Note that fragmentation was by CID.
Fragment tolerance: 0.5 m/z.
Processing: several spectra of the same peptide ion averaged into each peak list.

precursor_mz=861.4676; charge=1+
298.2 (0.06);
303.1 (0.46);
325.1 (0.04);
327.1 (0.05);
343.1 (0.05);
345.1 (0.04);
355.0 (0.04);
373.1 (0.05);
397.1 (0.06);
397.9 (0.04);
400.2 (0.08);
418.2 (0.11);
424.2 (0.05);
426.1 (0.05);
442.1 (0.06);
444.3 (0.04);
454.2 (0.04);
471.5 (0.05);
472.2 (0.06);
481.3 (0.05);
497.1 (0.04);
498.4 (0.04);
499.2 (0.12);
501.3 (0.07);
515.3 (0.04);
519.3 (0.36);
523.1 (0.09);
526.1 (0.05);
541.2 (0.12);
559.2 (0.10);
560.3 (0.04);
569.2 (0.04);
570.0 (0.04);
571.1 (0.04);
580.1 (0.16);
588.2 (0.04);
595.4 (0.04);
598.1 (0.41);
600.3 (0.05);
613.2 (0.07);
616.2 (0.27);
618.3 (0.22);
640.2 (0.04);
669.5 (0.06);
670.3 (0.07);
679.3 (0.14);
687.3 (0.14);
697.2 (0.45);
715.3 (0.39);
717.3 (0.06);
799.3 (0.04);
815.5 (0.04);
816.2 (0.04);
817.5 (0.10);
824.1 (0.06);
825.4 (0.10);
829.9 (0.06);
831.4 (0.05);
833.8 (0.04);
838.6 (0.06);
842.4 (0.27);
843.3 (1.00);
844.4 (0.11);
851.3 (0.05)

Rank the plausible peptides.
SGVVTDGVK, 99%

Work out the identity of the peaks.
y3 at 303.1, y4 at 418.2, y5 at 519.3, y6 at 618.3, b6 at 559.2, b7 at 616.2, b8 at 715.3, y4-H2O at 400.2, b6-H2O at 541.2, b7-H2O at 598.1, b8-H2O at 697.2, a8 at 687.3, precursor-H2O at 843.3, b6 iso1 at 560.3